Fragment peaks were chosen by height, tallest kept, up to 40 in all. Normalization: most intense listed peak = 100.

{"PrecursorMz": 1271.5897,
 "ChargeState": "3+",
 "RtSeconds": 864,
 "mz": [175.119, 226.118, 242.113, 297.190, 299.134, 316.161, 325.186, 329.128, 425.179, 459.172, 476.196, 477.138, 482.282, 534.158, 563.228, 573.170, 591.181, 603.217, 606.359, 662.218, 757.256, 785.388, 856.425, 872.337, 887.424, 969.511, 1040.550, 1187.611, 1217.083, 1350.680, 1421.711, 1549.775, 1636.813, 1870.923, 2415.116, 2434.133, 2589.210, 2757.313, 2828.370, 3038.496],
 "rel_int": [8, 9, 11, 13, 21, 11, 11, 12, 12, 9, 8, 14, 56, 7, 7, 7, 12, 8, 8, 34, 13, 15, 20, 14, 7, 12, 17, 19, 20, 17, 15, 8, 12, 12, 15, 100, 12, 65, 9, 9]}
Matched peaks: 2757.313 = y26, 482.282 = y4, 299.134 = b4, 856.425 = y8, 1217.083 = y22++, 1187.611 = y11, 1040.550 = y10, 1350.680 = y12, 785.388 = y7, 2415.116 = y22-H2O, 1421.711 = y13, 757.256 = b9-H2O, 1636.813 = y15, 969.511 = y9, 2589.210 = y24, 1870.923 = y17, 329.128 = int. PC[Carbamidomethyl]A, 325.186 = int. PAGV, 242.113 = b3, 3038.496 = y29, 2828.370 = y27, 226.118 = int. PAG, 1549.775 = y14, 476.196 = int. PC[Carbamidomethyl]AF, 175.119 = y1, 887.424 = y16++, 563.228 = int. PC[Carbamidomethyl]AFS
Best hit: [Acetyl]-AAGGGGSC[Carbamidomethyl]DPLAPAGVPC[Carbamidomethyl]AFSPHSQAYFALASTDGHLR (secure, 99%)
PTMs: acetylation on the N-terminus, carbamidomethylation on C8 and carbamidomethylation on C18 | Formula: C165H246N48O53S2 | Theoretical neutral mass: 3811.7471 Da | Precursor mass error: +0.0 ppm | Bonds covered: 20 of 37 | Neutral mass: 3811.747 Da

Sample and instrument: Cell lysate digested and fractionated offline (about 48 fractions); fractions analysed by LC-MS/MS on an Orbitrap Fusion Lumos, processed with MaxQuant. Digest: trypsin. Instrument: Orbitrap Fusion Lumos.